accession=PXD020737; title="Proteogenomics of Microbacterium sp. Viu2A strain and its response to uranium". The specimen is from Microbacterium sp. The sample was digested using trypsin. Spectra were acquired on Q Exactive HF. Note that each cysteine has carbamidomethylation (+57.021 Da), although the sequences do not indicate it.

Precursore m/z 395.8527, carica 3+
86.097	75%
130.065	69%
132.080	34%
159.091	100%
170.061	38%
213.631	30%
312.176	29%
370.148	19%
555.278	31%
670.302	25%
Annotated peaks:
86.097: immonium L/I
159.091: immonium W
312.176: y2+
555.278: y4+
670.302: y5+
Likeliest peptide: WTDLDGWHR
Confidence: fairly high, 90%
Next best: -
Modifications: none
Molecular formula: C54H72N16O15
Calculated mass: 1184.5363 Da
Error: -0.0 ppm
Bonds covered: 3 of 8
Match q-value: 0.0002
Observed mass: 1184.536 Da
Residues whose order the peaks leave open: W1-L4, G6-W7, H8-R9